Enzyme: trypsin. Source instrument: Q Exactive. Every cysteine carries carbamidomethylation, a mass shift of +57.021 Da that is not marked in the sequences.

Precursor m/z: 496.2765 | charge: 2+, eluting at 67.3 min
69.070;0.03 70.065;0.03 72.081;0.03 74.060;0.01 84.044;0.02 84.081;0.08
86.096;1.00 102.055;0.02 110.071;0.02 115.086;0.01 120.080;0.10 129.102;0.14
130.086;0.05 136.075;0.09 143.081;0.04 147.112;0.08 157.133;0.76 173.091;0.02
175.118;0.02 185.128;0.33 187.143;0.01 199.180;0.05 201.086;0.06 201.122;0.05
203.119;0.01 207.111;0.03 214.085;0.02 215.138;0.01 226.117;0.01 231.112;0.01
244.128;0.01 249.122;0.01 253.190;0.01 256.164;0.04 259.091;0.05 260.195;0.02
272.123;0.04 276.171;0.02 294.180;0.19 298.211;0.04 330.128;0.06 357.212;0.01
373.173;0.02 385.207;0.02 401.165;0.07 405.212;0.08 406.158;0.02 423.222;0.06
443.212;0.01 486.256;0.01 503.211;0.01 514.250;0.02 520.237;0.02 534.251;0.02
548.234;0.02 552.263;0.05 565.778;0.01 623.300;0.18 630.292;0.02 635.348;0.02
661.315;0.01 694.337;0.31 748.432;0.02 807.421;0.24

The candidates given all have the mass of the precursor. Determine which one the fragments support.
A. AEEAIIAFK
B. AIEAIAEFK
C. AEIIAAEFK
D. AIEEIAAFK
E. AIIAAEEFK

The peptide is AIIAAEEFK (E). Count the b and y ions that match: 6 for A, 6 for B, 4 for C, 5 for D and 9 for E.

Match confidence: almost certain, 99%
Fragment ions: imm. E-H2O (84.044), imm. K-NH3 (84.081), imm. L/I (86.096), imm. E (102.055), AA-CO internal (115.086), imm. F (120.080), y1-H2O (129.102), y1-NH3 (130.086), AA internal (143.081), y1 (147.112), a2 (157.133), AE-CO internal (173.091), b2 (185.128), AE internal (201.086), IAA internal (256.164), EE internal (259.091), AAE internal (272.123), y2-H2O (276.171), y2 (294.180), b3 (298.211), AEE internal (330.128), IAAE internal (385.207), AAEE internal (401.165), y3-H2O (405.212), EEF internal (406.158), y3 (423.222), y4-H2O (534.251), y4 (552.263), y5 (623.300), y6 (694.337), y7 (807.421)